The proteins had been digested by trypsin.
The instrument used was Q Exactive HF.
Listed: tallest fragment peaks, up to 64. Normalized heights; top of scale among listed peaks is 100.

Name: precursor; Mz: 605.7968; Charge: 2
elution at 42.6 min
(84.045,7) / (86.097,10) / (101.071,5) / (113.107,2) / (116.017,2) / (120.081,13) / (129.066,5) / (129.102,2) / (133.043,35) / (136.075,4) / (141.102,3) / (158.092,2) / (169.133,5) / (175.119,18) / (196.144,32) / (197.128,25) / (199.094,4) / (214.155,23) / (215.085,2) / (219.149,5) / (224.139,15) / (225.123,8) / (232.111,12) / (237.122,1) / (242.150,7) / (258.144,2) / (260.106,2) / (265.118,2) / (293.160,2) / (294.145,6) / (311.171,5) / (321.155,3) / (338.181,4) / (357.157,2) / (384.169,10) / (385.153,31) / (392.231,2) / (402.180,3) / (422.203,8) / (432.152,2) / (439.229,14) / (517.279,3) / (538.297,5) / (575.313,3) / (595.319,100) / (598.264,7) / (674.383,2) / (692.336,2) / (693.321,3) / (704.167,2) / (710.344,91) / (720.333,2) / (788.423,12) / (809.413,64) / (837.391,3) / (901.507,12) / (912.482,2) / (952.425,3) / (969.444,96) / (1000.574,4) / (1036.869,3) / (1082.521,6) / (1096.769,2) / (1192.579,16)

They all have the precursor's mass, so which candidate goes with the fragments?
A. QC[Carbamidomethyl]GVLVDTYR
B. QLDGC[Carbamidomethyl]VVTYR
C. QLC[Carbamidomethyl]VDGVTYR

Chosen: C (QLC[Carbamidomethyl]VDGVTYR).

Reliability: 99%
Fragment ions: 175.119 y_1+; 338.181 y_2+; 439.229 y_3+; 538.297 y_4+; 595.319 y_5+; 710.344 y_6+; 809.413 y_7+; 969.444 y_8+; 1082.521 y_9+; 242.150 b_2+; 402.180 b_3+; 158.092 y_1-NH3+; 321.155 y_2-NH3+; 422.203 y_3-NH3+; 692.336 y_6-H2O+; 693.321 y_6-NH3+; 952.425 y_8-NH3+; 224.139 b_2-H2O+; 225.123 b_2-NH3+; 384.169 b_3-H2O+; 385.153 b_3-NH3+; 598.264 b_5-H2O+; 101.071 a_1+; 214.155 a_2+; 232.111 int C[Carbamidomethyl]V-CO; 237.122 int TY-CO; 258.144 int GVT; 260.106 int C[Carbamidomethyl]V; 265.118 int TY; 432.152 int C[Carbamidomethyl]VDG; 84.045 imm(Q-NH3); 86.097 imm(L/I); 133.043 imm(C(cam)); 136.075 imm(Y)
Further peaks fit a co-eluting peptide: NPVINVAVTER (2+, m/z 606.34): 311.171 b_3+; 575.313 y_5+; 674.383 y_6+; 788.423 y_7+; 901.507 y_8+; 1000.574 y_9+